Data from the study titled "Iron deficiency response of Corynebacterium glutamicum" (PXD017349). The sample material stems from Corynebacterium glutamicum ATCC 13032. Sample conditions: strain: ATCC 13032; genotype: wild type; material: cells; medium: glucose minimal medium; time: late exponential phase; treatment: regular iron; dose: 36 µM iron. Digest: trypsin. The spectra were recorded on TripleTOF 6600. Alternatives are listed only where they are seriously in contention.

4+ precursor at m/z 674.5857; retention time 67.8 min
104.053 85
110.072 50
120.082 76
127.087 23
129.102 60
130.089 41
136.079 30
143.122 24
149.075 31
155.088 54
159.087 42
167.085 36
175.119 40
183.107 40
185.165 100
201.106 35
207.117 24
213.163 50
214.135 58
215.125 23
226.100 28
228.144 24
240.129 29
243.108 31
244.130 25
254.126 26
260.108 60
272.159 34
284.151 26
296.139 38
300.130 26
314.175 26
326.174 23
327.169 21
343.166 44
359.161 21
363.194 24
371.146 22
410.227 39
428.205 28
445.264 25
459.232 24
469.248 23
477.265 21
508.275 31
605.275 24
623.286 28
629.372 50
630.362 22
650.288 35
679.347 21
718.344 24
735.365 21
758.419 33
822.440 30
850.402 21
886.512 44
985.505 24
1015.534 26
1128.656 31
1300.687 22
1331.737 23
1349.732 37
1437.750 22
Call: MQQMGAVNIVADHGDLEKEAIQAAR
Chance of being right: 90%
Chemical formula: C112H187N35O38S2
Theoretical neutral mass: 2694.3218 Da
Precursor mass error: -3.0 ppm
Explained intensity: 23%
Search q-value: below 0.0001
Source protein: 1,4-dihydroxy-2-naphthoyl-CoA synthase (menB, Q8NT47)
Residues: 229-253
Taxon: Corynebacterium glutamicum
Precursor neutral mass: 2694.314 Da
Fragment matches: 104.053: imm M, 260.108: b2, 629.372: y6, 110.072: imm H, 886.512: y8, 175.119: y1, 758.419: y7, 508.275: y9 2+, 1128.656: y10, 228.144: y2-H2O, 1300.687: y12, 1437.750: y13